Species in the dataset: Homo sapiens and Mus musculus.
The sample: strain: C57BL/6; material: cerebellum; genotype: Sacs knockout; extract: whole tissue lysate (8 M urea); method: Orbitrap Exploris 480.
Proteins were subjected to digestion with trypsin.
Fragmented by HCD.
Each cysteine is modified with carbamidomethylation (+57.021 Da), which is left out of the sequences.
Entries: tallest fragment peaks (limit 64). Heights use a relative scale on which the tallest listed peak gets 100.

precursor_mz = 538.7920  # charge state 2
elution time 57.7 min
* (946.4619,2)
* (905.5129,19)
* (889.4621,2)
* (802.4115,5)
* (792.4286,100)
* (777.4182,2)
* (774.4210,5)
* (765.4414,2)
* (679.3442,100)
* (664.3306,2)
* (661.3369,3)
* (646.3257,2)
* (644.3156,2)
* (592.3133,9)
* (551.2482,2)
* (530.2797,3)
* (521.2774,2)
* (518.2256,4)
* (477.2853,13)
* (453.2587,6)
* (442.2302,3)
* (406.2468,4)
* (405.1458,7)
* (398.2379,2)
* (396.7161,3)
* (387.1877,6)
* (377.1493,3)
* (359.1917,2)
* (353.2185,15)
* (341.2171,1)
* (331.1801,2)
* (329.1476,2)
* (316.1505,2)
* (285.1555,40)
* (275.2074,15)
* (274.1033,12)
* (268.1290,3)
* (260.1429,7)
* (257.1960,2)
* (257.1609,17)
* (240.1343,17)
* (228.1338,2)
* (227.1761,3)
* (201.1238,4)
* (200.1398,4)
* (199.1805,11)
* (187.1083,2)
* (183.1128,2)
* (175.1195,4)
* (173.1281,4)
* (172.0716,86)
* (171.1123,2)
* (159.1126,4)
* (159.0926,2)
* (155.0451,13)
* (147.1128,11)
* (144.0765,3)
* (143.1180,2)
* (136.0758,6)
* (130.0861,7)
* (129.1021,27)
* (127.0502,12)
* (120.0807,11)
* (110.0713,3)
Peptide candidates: {"GNIISDAMKK": "99%"}
Modified residues: none; Cleavages seen: 8 of 9; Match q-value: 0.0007; Order taken from the database: G1-N2
Matched peaks: 147.1128 -> y1 +K; 275.2074 -> y2 +K; 406.2468 -> y3 +M; 477.2853 -> y4 +A; 592.3133 -> y5 +D; 679.3442 -> y6 +S; 792.4286 -> y7 +I; 396.7161 -> y7^2; 905.5129 -> y8 +I; 453.2587 -> y8^2; 172.0716 -> b2 +GN; 285.1555 -> b3 +I; 398.2379 -> b4 +I; 129.1021 -> y1-H2O; 130.0861 -> y1-NH3; 257.1960 -> y2-H2O; 661.3369 -> y6-H2O; 774.4210 -> y7-H2O; 155.0451 -> b2-NH3; 268.1290 -> b3-NH3; 144.0765 -> a2; 257.1609 -> a3; 530.2797 -> parent-NH3^2; 173.1281 -> int(IS-CO); 183.1128 -> int(IS-H2O); 199.1805 -> int(II-CO); 200.1398 -> int(NI-CO); 201.1238 -> int(IS); 227.1761 -> int(II); 228.1338 -> int(NI); 260.1429 -> int(MK); 274.1033 -> int(SDA); 316.1505 -> int(ISD); 331.1801 -> int(AMK); 341.2171 -> int(NII); 387.1877 -> int(ISDA); 405.1458 -> int(SDAM)